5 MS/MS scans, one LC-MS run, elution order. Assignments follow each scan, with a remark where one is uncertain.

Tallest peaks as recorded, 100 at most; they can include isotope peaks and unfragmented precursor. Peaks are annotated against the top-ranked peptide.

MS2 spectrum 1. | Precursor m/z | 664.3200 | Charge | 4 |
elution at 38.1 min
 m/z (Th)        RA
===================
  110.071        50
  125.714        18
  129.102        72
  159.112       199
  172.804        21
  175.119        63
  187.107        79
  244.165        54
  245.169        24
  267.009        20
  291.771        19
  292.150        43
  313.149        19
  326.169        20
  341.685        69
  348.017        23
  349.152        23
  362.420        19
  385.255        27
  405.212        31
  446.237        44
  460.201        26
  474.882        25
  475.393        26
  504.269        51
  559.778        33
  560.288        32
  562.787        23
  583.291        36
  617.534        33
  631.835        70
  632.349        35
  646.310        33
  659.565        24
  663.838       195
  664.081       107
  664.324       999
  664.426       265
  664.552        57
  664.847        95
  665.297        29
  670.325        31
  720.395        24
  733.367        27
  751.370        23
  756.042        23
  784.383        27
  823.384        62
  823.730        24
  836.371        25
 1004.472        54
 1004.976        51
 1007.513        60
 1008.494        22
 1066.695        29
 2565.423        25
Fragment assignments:
175.119 → y1 +R
446.237 → y4 +AAE
583.291 → y5 +H
292.150 → y5++
341.685 → y6++ +V
1007.513 → y9 +PVE
504.269 → y9++
1004.472 → y18++
187.107 → b2 +SV
646.310 → b6
559.778 → y10-H2O++
159.112 → a2
659.565 → precursor-H2O++++
326.169 → int(EPV)
460.201 → int(SDKE)
110.071 → imm(H)
1004.976 → y18++ 13C
Top hit: SVSDKEPEESTAEKEPVEVHAAER as its M+1 isotope
Confidence in the match: 0.90
Modified residues: none
Elemental formula: C110H177N31O45
Calculated mass: 2652.2515 Da
Matched intensity: 26%
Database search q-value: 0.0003
Order taken from the database: S1-V2, S3-E6, P7-E15, P16-E18, A21-E23

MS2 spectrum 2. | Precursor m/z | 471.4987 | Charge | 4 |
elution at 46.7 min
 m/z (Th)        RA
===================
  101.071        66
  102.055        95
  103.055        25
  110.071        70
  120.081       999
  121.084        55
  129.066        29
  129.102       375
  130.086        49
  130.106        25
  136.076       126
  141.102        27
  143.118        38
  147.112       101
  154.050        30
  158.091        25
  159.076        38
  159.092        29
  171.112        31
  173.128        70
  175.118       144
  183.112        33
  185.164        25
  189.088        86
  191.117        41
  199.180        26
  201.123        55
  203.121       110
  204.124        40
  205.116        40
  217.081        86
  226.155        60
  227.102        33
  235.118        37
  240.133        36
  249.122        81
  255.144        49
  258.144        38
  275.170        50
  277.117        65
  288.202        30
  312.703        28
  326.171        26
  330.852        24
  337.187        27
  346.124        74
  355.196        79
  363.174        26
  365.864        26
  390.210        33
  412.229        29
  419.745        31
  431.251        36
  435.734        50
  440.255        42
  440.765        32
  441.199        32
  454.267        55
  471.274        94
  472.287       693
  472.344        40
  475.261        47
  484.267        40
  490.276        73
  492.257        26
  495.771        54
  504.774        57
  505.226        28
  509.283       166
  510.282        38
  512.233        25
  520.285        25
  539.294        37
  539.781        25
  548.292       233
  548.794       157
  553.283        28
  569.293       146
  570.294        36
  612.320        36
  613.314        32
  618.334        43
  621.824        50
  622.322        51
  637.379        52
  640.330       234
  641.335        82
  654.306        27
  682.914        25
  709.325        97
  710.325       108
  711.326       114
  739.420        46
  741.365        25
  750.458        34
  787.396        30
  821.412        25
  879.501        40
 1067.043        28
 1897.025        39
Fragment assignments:
147.112 → y1 +K
275.170 → y2 +Q
412.229 → y3 +H
509.283 → y4 +P
255.144 → y4++
637.379 → y5 +K
750.458 → y6 +L
879.501 → y7 +E
440.255 → y7++
504.774 → y8++ +E
548.292 → y9++ +S
365.864 → y9+++
621.824 → y10++ +F
226.155 → b2 +KP
355.196 → b3 +E
454.267 → b4 +V
569.293 → b5 +D
640.330 → b6 +A
787.396 → b7 +F
129.102 → y1-H2O
130.086 → y1-NH3
258.144 → y2-NH3
492.257 → y4-NH3
431.251 → y7-H2O++
495.771 → y8-H2O++
539.294 → y9-H2O++
539.781 → y9-NH3++
613.314 → y10-NH3++
337.187 → b3-H2O
622.322 → b6-H2O
189.088 → int(SE-CO)
217.081 → int(SE)
227.102 → int(PE)
235.118 → int(PH)
326.171 → int(PEV)
346.124 → int(SEE)
363.174 → int(PHQ)
441.199 → int(PEVD)
512.233 → int(PEVDA)
101.071 → imm(Q)
102.055 → imm(E)
110.071 → imm(H)
120.081 → imm(F)
121.084 → imm(F) 13C
130.106 → y1-H2O 13C
510.282 → y4 13C
548.794 → y9++ 13C
570.294 → b5 13C
641.335 → b6 13C
Top hit: KPEVDAFSEELKPHQK as its M+1 isotope
Confidence in the match: 0.99
Modified residues: none
Elemental formula: C84H132N22O27
Calculated mass: 1880.9632 Da
Matched intensity: 59%
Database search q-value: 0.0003
Order taken from the database: K1-P2

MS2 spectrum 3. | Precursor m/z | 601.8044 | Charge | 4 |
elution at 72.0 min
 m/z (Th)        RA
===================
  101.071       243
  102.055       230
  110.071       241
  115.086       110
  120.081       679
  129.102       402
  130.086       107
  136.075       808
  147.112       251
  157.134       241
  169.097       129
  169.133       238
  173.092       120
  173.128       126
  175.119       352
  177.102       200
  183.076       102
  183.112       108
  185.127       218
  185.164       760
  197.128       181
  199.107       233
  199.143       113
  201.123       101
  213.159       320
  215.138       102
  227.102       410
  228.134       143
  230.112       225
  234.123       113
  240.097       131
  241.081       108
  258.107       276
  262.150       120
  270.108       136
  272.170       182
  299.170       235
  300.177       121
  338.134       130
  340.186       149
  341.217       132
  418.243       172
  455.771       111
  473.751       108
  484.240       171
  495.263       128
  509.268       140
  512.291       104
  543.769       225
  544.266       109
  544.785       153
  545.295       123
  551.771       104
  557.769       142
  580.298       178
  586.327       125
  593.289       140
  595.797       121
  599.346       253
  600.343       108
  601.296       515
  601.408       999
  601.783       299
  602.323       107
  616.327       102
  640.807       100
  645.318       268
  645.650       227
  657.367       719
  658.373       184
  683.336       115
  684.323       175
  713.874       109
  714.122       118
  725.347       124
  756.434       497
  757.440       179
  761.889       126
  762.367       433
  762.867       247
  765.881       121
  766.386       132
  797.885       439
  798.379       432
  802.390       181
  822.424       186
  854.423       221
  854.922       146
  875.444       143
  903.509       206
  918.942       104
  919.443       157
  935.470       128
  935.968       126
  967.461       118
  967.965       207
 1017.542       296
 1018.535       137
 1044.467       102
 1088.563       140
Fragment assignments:
175.119 → y1 +R
683.336 → y5
1044.467 → y8 +M(+15.99)VD
640.807 → y10++ +HV
684.323 → y11++ +S
762.367 → y13++ +GV
797.885 → y14++ +A
854.423 → y15++ +L
918.942 → y16++ +E
967.461 → y17++ +P
645.318 → y17+++
213.159 → b2 +LV
341.217 → b3 +Q
765.881 → y14-CH4SO++
822.424 → y15-CH4SO++
935.470 → y17-CH4SO++
185.164 → a2
228.134 → int(AGV)
340.186 → int(PEL)
101.071 → imm(Q)
102.055 → imm(E)
110.071 → imm(H)
645.650 → y17+++ 13C
762.867 → y13++ 13C
766.386 → y14-CH4SO++ 13C
854.922 → y15++ 13C
919.443 → y16++ 13C
935.968 → y17-CH4SO++ 13C
967.965 → y17++ 13C
Top hit: LVQEPELAGVSHVM(+15.99)VDEIHER as its M+1 isotope
Confidence in the match: 0.98
Modified residues: oxidation on M14
Elemental formula: C103H167N29O35S
Calculated mass: 2402.1900 Da
Matched intensity: 30%
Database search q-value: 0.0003
Order taken from the database: L1-V2, G9-V10, H12-V13, M14-D16, E17-E20

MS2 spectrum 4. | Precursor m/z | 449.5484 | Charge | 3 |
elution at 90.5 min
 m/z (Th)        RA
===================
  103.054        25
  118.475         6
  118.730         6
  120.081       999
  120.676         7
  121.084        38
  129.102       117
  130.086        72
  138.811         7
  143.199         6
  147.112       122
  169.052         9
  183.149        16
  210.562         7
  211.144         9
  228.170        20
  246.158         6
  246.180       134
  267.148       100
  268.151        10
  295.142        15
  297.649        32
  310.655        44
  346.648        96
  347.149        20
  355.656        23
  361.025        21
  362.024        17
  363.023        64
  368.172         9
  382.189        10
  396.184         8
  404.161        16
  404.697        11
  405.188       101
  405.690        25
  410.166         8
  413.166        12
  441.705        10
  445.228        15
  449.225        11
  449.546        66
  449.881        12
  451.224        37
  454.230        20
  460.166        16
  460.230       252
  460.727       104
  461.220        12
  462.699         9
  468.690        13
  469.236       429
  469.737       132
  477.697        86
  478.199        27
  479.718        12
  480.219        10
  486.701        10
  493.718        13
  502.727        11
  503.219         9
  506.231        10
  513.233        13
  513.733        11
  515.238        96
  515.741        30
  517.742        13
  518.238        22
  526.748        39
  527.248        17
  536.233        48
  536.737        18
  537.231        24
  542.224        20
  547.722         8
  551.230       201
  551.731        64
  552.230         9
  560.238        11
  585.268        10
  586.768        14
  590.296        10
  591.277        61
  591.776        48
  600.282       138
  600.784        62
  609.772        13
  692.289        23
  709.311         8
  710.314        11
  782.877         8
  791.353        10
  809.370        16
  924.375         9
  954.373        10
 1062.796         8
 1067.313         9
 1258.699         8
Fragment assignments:
147.112 → y1 +K
246.180 → y2 +V
469.236 → y9++
526.748 → y10++ +D
600.282 → y11++ +F
295.142 → b2 +FF
410.166 → b3 +D
129.102 → y1-H2O
130.086 → y1-NH3
228.170 → y2-H2O
709.311 → y7-H2O
355.656 → y7-NH3++
460.230 → y9-H2O++
517.742 → y10-H2O++
518.238 → y10-NH3++
591.277 → y11-H2O++
267.148 → a2
449.546 → precursor+++
183.149 → int(PL-CO)
211.144 → int(PL)
120.081 → imm(F)
121.084 → imm(F) 13C
268.151 → a2 13C
449.881 → precursor+++ 13C
460.727 → y9-H2O++ 13C
469.737 → y9++ 13C
527.248 → y10++ 13C
591.776 → y11-H2O++ 13C
600.784 → y11++ 13C
Top hit: FFDPLSLAGDVK with a calcium ion in place of two protons (+37.947 Da) (unlocalised)
Confidence in the match: 0.40
Could also be: something unlisted, 0.60

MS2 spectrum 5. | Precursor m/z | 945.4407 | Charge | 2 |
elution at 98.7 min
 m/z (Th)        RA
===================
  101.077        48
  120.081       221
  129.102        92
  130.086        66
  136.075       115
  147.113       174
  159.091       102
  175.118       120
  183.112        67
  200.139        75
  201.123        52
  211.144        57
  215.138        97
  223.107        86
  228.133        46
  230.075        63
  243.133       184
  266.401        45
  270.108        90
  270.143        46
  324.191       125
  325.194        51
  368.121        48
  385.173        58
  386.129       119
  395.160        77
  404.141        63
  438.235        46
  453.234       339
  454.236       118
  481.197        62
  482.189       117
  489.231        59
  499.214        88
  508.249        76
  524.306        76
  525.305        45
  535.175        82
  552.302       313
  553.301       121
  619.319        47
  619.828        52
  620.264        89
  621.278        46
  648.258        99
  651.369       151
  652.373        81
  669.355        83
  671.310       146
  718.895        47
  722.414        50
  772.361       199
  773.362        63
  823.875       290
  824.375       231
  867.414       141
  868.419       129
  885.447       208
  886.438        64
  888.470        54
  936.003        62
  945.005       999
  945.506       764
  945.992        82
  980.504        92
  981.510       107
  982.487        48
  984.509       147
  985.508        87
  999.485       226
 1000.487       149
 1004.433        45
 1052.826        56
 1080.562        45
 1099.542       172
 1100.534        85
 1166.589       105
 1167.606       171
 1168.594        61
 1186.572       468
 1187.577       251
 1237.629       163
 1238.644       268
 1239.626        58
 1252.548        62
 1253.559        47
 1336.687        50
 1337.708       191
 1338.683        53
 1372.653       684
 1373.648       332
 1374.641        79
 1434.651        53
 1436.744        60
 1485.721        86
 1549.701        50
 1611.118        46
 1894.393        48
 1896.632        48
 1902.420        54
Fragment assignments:
175.118 → y1 +R
508.249 → y4 +FGE
671.310 → y5 +Y
772.361 → y6 +T
885.447 → y7 +L
984.509 → y8 +V
1099.542 → y9 +D
1186.572 → y10 +S
1372.653 → y11 +W
1485.721 → y12 +I
230.075 → b3 +GGD
404.141 → b5 +SS
1004.433 → b10
386.129 → b5-H2O
499.214 → b6-H2O
120.081 → imm(F)
136.075 → imm(Y)
159.091 → imm(W)
773.362 → y6 13C
985.508 → y8 13C
1187.577 → y10 13C
1373.648 → y11 13C
1374.641 → y11 13C2
Top hit: GGDSSIWSDVLTYFGER as its M+1 isotope
Confidence in the match: 0.99
Modified residues: none
Elemental formula: C84H121N21O29
Calculated mass: 1887.8639 Da
Matched intensity: 31%
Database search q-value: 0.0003
Order taken from the database: G1-D3, F14-E16

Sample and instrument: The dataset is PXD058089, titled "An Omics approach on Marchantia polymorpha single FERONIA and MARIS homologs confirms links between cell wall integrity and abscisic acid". Biological source: Marchantia polymorpha. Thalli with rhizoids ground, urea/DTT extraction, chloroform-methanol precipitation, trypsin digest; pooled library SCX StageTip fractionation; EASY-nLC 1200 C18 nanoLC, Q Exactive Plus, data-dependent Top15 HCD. The sample: run type: fraction series; material: thallus with rhizoids; pooled conditions: Tak-1, Tak-2, Mpfer-1, Mpmri-1; extract: strong cation exchange fractionation; fraction: SCX fraction 8. The proteins underwent trypsin digestion. Acquisition details: instrument Q Exactive Plus, fragmentation HCD.